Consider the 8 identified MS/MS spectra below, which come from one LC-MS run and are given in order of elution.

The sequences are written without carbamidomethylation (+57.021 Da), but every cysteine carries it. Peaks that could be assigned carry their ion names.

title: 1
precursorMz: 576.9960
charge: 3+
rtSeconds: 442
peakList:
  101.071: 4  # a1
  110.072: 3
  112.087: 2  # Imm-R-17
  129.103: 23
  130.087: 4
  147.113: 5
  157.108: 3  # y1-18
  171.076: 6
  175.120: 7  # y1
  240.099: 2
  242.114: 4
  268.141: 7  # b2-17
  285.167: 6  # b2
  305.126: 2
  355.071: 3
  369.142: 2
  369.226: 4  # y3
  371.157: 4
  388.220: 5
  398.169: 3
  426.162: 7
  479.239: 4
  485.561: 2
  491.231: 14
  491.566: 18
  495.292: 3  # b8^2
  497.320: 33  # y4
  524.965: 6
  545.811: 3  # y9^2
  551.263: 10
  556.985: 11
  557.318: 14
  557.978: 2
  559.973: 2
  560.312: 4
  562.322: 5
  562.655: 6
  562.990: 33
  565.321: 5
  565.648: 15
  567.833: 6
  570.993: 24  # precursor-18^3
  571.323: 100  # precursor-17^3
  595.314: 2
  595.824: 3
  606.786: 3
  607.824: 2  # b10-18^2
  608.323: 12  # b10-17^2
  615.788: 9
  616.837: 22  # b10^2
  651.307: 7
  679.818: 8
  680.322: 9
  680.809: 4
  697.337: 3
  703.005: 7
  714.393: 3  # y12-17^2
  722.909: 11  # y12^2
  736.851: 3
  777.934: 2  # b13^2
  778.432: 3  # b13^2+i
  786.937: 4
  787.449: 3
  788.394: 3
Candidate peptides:
* QRPTRPPRQDKPPR - good, 90%
Precursor error: +0.3 ppm
Share of listed intensity explained: 46%
Source protein: Protein PRRC2C (PRRC2C, Q9Y520)
Neutral mass: 1727.966 Da

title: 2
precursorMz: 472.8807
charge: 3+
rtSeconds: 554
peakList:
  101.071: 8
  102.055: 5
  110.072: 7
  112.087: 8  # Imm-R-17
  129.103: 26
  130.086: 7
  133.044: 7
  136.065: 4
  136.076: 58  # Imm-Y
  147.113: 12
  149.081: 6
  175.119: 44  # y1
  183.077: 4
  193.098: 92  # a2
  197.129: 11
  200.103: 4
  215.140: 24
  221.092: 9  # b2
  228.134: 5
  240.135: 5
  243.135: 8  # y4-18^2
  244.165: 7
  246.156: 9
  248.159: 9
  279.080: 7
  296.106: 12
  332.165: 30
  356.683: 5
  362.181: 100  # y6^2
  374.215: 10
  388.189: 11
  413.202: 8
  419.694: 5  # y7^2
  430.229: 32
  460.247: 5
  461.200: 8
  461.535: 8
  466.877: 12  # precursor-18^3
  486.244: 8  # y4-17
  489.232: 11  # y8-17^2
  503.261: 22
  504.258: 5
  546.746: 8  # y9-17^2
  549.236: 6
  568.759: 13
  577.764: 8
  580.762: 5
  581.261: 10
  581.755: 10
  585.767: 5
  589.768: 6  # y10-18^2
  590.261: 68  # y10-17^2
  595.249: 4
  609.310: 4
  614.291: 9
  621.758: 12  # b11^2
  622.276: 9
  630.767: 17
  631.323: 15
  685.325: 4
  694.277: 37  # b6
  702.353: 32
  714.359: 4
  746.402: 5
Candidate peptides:
* GYSDRDGYGRDR - good, 90%
Precursor error: +1.7 ppm
Share of listed intensity explained: 50%
Source protein: RNA-binding motif protein, X chromosome (RBMX, P38159)
Neutral mass: 1415.620 Da

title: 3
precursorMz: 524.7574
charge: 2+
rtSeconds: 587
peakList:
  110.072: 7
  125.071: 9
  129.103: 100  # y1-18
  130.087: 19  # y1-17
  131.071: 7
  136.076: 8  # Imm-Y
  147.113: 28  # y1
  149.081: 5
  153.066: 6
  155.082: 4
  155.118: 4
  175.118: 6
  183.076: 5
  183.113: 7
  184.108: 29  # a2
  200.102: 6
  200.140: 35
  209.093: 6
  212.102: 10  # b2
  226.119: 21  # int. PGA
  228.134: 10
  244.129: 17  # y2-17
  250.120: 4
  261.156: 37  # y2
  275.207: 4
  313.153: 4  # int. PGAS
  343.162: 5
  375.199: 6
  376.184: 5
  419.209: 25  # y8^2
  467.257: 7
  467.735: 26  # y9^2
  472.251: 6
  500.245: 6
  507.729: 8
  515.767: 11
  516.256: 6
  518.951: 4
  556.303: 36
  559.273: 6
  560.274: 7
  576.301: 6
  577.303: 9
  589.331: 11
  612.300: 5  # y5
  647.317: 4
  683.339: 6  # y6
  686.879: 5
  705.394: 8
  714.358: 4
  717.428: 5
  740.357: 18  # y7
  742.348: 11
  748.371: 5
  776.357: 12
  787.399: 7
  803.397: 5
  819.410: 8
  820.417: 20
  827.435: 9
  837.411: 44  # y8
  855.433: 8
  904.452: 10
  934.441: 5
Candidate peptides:
* NPPGASTYNK - firm, 99%
Precursor error: +1.6 ppm
Share of listed intensity explained: 51%
Source protein: Heterogeneous nuclear ribonucleoprotein U-like protein 1 (HNRNPUL1, Q9BUJ2)
Neutral mass: 1047.500 Da

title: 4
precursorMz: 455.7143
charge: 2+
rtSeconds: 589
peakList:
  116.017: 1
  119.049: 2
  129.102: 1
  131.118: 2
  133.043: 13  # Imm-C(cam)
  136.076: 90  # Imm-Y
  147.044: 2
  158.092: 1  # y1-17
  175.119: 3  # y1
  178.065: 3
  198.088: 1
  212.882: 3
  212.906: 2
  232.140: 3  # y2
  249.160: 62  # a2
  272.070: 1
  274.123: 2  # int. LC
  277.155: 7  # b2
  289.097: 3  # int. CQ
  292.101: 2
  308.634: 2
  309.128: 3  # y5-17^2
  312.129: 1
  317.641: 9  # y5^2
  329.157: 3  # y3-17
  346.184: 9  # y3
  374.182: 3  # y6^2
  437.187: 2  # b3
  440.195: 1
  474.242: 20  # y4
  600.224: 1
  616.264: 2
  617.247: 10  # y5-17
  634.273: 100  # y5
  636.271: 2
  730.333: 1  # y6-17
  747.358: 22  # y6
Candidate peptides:
* YLCQNGR - firm, 99%
Precursor error: +1.5 ppm
Share of listed intensity explained: 92%
Source protein: Fibrillin-1 (FBN1, P35555)
Neutral mass: 909.414 Da

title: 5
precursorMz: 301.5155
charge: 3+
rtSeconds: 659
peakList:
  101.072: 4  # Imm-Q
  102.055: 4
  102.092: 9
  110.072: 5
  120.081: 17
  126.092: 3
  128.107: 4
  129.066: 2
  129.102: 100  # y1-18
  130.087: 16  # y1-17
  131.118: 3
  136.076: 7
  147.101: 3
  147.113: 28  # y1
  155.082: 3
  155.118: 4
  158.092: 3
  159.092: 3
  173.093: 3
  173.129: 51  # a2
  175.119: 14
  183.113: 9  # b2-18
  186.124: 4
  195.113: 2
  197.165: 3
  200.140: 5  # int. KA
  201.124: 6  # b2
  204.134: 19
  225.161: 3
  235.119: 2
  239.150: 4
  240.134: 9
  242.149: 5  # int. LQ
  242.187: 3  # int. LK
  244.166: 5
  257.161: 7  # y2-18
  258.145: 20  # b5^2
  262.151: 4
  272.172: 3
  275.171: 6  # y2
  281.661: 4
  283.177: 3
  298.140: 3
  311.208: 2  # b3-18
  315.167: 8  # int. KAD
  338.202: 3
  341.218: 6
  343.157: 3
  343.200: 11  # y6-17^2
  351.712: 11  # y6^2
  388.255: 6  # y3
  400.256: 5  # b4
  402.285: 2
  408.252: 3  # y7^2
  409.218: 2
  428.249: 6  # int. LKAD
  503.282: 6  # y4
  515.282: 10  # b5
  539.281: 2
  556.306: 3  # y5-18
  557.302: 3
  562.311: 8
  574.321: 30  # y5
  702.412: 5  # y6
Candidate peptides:
* SLKADLQK - firm, 99%
Precursor error: +1.5 ppm
Share of listed intensity explained: 67%
Source protein: B-cell receptor-associated protein 31 (BCAP31, P51572)
Neutral mass: 901.525 Da

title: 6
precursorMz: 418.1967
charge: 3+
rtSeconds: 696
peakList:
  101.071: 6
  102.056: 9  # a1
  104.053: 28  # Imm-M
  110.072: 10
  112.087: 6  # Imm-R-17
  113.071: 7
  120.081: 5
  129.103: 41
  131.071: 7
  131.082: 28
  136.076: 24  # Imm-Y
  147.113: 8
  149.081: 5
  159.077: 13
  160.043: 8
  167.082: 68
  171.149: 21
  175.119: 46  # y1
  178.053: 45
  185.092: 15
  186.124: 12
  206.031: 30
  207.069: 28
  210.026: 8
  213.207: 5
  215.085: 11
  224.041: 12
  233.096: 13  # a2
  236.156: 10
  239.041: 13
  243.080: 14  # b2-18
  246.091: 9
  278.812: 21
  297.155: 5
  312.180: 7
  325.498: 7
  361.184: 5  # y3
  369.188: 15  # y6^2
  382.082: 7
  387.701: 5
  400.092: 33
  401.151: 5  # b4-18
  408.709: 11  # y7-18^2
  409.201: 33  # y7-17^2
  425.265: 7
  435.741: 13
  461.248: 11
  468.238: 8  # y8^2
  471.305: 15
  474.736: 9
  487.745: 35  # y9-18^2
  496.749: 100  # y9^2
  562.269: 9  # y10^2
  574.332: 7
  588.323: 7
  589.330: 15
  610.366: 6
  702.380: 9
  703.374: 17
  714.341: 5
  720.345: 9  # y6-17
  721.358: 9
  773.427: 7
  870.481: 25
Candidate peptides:
* EMGTPGYRGER - firm, 99%
Precursor error: +1.3 ppm
Share of listed intensity explained: 35%
Source protein: Ribosomal protein uL30-like (RPL7L1, Q6DKI1)
Neutral mass: 1251.568 Da

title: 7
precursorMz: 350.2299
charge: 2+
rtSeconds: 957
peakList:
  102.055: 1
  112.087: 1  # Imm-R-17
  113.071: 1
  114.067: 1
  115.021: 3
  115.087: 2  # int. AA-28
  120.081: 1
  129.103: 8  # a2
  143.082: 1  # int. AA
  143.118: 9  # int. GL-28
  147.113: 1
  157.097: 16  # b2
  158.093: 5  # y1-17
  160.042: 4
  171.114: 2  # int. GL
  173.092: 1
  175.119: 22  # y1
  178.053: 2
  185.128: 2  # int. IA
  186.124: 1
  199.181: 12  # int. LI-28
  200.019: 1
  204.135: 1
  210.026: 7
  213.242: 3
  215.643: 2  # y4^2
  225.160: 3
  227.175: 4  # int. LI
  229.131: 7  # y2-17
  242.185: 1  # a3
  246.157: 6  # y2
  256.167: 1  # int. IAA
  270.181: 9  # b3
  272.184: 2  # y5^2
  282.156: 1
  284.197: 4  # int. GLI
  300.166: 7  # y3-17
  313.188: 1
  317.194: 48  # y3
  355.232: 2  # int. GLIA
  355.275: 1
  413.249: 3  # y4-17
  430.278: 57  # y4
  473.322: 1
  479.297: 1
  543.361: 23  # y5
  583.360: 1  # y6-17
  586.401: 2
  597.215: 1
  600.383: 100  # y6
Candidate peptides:
* VGLIAAR - firm, 99%
Precursor error: +1.9 ppm
Share of listed intensity explained: 90%
Source protein: Large ribosomal subunit protein uL2 (RPL8, P62917)
Neutral mass: 698.445 Da

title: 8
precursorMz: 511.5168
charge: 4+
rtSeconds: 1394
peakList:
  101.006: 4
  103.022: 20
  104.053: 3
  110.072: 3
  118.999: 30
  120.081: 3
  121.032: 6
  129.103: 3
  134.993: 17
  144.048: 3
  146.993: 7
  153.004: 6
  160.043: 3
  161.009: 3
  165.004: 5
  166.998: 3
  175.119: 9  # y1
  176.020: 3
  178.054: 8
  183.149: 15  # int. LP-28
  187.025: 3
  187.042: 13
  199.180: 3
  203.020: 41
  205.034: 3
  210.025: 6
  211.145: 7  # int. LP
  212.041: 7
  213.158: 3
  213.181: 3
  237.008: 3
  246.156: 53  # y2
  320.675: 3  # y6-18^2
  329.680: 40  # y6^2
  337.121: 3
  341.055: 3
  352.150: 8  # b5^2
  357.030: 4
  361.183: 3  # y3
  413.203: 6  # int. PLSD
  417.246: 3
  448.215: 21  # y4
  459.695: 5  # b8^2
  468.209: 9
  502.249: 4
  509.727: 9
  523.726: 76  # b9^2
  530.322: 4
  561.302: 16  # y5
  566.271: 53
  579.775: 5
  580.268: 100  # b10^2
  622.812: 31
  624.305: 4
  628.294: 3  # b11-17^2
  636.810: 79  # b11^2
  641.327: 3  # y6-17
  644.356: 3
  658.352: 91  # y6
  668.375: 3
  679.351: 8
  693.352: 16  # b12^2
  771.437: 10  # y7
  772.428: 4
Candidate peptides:
* CRRDDGTGQLLLPLSDAR - firm, 99%
Precursor error: +2.6 ppm
Share of listed intensity explained: 61%
Source protein: Plectin (PLEC, Q15149)
Neutral mass: 2042.038 Da

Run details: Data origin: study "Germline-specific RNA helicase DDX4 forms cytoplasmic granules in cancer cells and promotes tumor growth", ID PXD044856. Sample species: Homo sapiens. Immunoprecipitation with anti-DDX4 or control IgG; peptides separated on a 15 cm C18 nano-column with a 40 min gradient on Easy-nLC1200 coupled to Q Exactive HF, data-dependent top-10 HCD. The sample: treatment: anti-DDX4 immunoprecipitation; extract: immunoprecipitate. Digestion of the proteins employed trypsin. For these spectra the fragmentation method was HCD.